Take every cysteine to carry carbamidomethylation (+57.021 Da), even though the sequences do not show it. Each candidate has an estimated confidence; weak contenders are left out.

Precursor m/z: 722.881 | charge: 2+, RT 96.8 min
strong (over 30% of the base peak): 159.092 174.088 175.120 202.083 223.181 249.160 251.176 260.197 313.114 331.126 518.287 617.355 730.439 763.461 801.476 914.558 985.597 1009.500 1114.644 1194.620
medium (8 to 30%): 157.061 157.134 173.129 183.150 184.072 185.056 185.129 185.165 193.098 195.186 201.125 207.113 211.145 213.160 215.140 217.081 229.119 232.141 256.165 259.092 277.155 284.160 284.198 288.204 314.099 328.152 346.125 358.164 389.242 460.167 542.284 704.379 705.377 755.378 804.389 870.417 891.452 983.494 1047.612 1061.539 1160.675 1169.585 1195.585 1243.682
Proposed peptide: NSEEALAIVEEIK
Posterior probability: 99%
Elemental formula: C62H105N15O24 | Share of listed intensity explained: 43% | Bonds covered: 10 of 12 | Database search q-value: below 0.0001 | Measured neutral mass: 1443.747 Da | Residues whose order the peaks leave open: N1-S2, I12-K13
Peak assignments: {"174.088": "a2", "184.072": "b2-H2O", "185.056": "b2-NH3", "202.083": "b2", "256.165": "ALA internal", "260.197": "y2", "284.198": "AIV internal", "313.114": "b3-H2O", "314.099": "b3-NH3", "331.126": "b3", "346.125": "SEE internal", "358.164": "VEE internal", "389.242": "y3", "460.167": "b4", "518.287": "y4", "617.355": "y5", "730.439": "y6", "801.476": "y7", "914.558": "y8", "985.597": "y9", "1114.644": "y10", "1243.682": "y11"}

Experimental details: The analysed material came from Bombyx mori. Sample details: material: whole animal; time: pupa, day 3 post-pupation; stage: pupa. The proteins underwent trypsin digestion. Which instrument and fragmentation? Orbitrap Exploris 480 and HCD.